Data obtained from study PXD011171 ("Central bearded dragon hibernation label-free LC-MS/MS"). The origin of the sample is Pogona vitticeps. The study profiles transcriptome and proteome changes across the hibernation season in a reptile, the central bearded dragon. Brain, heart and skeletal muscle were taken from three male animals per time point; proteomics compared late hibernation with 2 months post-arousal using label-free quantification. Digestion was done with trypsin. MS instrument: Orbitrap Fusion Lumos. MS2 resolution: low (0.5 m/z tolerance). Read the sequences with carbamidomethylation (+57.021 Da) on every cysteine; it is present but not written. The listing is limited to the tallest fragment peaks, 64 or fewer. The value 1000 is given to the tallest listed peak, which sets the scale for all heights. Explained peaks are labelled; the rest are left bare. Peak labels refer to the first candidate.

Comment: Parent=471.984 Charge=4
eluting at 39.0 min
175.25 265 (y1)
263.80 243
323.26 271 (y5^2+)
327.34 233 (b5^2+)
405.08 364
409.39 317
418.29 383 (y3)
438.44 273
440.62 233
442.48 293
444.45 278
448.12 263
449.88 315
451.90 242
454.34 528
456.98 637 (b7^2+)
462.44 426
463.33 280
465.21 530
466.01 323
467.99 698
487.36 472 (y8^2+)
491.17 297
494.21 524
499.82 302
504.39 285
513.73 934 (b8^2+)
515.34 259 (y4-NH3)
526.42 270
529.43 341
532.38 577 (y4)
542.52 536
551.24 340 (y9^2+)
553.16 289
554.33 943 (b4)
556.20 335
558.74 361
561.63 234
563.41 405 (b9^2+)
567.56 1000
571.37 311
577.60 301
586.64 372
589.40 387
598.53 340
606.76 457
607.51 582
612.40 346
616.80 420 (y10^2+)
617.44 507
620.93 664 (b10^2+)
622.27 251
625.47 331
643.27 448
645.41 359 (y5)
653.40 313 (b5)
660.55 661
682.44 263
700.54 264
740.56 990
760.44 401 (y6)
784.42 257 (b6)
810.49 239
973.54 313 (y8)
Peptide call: MREHVMQNVDLNKDR
Confidence: high, 99%
Modified residues: none
Calculated mass: 1883.9094 Da
Backbone bonds with an ion: 10 of 14
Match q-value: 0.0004
Protein match: Nucleobindin-1 (NUCB1, A0A6J0TMU2)
Protein positions: 287-301
Taxon: Pogona vitticeps
Observed mass: 1883.907 Da
Order taken from the database: M1-H4, K13-D14